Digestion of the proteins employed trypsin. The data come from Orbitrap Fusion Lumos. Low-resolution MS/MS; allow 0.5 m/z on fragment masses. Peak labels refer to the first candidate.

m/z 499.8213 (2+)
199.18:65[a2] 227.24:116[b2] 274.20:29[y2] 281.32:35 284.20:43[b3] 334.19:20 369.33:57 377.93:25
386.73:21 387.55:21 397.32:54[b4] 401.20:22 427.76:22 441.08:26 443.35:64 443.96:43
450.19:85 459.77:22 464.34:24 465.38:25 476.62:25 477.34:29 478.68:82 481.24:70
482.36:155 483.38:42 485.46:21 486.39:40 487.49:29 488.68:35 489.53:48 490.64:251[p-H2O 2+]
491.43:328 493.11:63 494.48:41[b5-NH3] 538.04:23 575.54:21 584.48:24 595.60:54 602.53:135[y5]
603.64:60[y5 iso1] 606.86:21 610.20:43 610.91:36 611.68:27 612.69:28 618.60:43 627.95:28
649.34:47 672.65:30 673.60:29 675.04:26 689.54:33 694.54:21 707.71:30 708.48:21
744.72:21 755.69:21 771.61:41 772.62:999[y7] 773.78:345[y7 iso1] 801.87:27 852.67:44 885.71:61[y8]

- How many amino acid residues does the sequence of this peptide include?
  Peptide length = 9 residues.

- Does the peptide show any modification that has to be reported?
  The answer is no.

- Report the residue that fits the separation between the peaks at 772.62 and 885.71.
  A residue mass of 113.08, that of leucine or isoleucine (L/I), matches the observed gap of 113.09.

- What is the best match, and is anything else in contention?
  {"LLGLNTLVR": "99%"}